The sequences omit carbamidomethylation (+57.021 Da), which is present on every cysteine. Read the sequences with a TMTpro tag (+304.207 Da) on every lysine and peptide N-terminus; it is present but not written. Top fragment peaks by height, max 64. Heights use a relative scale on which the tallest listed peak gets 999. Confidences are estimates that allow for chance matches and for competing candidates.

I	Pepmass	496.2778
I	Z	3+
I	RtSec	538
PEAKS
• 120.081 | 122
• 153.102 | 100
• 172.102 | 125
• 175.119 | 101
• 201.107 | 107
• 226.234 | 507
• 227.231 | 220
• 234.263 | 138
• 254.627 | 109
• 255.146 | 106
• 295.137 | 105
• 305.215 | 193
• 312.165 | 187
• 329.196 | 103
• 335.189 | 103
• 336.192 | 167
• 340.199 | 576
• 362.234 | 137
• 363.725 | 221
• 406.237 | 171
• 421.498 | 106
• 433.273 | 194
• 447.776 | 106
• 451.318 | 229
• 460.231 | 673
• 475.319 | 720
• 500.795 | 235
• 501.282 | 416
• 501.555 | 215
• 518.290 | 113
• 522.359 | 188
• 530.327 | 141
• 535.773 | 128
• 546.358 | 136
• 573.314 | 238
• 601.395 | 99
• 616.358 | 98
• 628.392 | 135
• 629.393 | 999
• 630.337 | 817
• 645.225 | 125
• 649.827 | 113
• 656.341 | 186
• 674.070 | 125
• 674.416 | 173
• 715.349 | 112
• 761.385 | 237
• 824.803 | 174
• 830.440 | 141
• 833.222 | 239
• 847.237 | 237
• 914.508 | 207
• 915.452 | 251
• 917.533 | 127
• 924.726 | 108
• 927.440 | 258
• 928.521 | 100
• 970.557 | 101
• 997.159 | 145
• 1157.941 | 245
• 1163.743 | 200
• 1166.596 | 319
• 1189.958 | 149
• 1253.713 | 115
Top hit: LGPGPMGLMGPR (prob. 98%)
PTMs: only the fixed ones
Monoisotopic mass: 1485.8121 Da
Precursor mass error: -0.3 ppm
Bonds covered: 9 of 11
Protein: Collagen alpha-2(I) chain (COL1A2, P08123)
Species: Homo sapiens
Peak annotations: y1 175.119, y2-NH3 255.146, whole tag 305.215, y3-NH3 312.165, y3 329.196, y4 460.231, b2 475.319, y5 573.314, a4 601.395, b4 629.393, y6 630.337, y7 761.385, b7 914.508, y9 915.452

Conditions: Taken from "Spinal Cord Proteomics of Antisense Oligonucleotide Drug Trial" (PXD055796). Sample: Homo sapiens. Conditions of this sample: run type: fraction series; material: spinal cord tissue; extract: high-pH reversed-phase peptide fraction; fraction: 25. The protease used was trypsin. The mass spectrometer used was Orbitrap Astral, with HCD as the fragmentation method.